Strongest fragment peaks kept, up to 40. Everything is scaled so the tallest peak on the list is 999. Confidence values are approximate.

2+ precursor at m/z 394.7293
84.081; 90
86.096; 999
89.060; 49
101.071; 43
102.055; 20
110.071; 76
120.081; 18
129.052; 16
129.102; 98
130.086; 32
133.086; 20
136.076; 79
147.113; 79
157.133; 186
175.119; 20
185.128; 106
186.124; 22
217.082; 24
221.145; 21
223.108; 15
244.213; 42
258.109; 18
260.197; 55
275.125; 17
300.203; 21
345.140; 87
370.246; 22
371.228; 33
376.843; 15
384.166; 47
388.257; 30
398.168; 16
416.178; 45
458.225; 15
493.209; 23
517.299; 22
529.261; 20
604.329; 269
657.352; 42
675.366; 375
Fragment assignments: 147.11 [y1 +K] | 260.20 [y2 +L] | 388.26 [y3 +Q] | 517.30 [y4 +E] | 604.33 [y5 +S] | 675.37 [y6 +A] | 185.13 [b2 +IA] | 529.26 [b5 +SEQ] | 129.10 [y1-H2O] | 130.09 [y1-NH3] | 370.25 [y3-H2O] | 371.23 [y3-NH3] | 657.35 [y6-H2O] | 157.13 [a2] | 217.08 [int(SE)] | 258.11 [int(EQ)] | 345.14 [int(SEQ)] | 416.18 [int(ASEQ)] | 458.23 [int(SEQL)] | 84.08 [immonium K-NH3] | 86.10 [immonium L/I] | 101.07 [immonium Q] | 102.06 [immonium E]
Proposed sequence: IASEQLK, probability 99%
Error: +0.1 ppm
Explained intensity: 84%
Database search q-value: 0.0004
Observed mass: 787.444 Da
Residues the ladder does not order: none

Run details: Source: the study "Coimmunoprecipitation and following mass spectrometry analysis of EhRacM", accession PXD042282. The sample under study is from Entamoeba histolytica HM-1:IMSS. Recorded for this sample: strain: HM-1:IMSS; material: trophozoites; genotype: HA-EhRacM overexpression; treatment: DSP crosslinking; medium: BIS medium; extract: anti-HA co-immunoprecipitation eluate. For digestion, trypsin was used. The peptides were measured on Orbitrap Fusion Lumos.